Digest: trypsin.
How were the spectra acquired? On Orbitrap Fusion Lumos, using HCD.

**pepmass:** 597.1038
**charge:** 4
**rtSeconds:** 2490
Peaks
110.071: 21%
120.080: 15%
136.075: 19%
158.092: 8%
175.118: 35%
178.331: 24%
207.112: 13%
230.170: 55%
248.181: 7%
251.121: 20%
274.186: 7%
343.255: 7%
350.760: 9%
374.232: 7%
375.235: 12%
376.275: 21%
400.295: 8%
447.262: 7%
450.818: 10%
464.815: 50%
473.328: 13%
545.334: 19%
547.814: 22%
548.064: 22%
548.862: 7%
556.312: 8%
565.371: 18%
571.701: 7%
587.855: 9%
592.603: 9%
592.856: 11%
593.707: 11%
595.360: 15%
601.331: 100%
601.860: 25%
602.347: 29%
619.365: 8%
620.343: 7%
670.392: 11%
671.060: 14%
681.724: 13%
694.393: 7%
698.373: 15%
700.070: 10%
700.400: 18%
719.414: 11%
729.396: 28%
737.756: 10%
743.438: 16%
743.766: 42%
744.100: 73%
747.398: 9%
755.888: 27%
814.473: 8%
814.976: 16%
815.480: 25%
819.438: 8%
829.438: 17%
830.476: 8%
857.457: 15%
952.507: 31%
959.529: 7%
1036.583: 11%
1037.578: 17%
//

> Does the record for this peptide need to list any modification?
Yes (a TMT 6/10/11-plex tag on the N-terminus, a TMT 6/10/11-plex tag on K2 and a TMT 6/10/11-plex tag on K9).

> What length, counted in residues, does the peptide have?
It contains 15 residues.

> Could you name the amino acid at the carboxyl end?
Arginine, R.

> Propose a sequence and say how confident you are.
(+229.16)-IK(+229.16)VEPASEK(+229.16)DPESLR (confident)

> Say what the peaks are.
- y1-NH3, 158.092
- y1, 175.118
- whole tag, 230.170
- b1, 343.255
- b2^2, 350.760
- y3, 375.235
- b3^2, 400.295
- b4^2, 464.815
- b6^2, 548.862
- precursor-H2O^4, 592.603
- precursor-NH3^4, 592.856
- y5, 601.331
- b12^3, 671.060
- y14^3, 681.724
- b13^3, 700.070
- b13^3 M+1, 700.400
- y11^2, 729.396
- b14^3, 737.756
- internal PASEK(+229.16)D, 857.457

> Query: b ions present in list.
b1, b2, b3, b4, b6, b12, b13 and b14.

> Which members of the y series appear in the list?
y1, y3, y5, y11 and y14.